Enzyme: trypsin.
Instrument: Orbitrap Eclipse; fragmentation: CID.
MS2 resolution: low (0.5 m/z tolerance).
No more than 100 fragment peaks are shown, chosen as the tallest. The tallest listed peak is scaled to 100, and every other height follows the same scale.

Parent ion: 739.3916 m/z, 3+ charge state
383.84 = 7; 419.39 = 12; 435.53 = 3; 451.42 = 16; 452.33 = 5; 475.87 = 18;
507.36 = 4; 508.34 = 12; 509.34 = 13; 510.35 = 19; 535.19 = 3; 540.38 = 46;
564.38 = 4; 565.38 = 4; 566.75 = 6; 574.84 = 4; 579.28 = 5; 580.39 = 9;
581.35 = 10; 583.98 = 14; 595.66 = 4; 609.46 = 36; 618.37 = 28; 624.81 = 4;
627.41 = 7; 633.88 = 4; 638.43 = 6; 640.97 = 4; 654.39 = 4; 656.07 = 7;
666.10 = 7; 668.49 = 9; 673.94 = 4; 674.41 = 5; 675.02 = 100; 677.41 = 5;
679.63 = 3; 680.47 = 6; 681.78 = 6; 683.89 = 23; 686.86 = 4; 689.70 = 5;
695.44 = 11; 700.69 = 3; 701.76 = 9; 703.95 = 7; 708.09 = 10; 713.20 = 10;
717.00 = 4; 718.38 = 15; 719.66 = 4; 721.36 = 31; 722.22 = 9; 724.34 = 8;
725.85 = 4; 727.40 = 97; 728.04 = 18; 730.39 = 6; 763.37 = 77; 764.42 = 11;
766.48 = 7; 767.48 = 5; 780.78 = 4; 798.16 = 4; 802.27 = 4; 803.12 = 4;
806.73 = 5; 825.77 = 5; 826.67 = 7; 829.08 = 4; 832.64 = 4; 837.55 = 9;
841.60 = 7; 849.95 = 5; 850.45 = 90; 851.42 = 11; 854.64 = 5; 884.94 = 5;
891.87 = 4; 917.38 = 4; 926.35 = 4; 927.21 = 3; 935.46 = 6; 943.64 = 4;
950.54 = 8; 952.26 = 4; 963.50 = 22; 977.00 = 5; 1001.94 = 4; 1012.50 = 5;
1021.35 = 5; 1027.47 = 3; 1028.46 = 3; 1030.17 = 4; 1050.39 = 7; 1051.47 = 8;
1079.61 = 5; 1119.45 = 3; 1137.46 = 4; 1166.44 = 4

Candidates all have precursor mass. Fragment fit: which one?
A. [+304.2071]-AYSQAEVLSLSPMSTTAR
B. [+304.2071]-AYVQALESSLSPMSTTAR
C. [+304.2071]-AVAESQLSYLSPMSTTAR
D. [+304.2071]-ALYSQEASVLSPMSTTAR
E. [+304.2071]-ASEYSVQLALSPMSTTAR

(B)

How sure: secure
Peak labels:
  675.02 b10-H2O^2
  727.40 b11^2
  850.45 y8
  763.37 y7
  540.38 b7^2
  618.37 b9-H2O^2
  683.89 b10^2
  963.50 y9
  475.87 b6^2
  718.38 b11-H2O^2
  583.98 b8^2
  419.39 b5^2
  851.42 y8 M+1
  764.42 y7 M+1
  837.55 b5
  950.54 b6
  766.48 b4
  638.43 b3
  1079.61 b7
  535.19 y5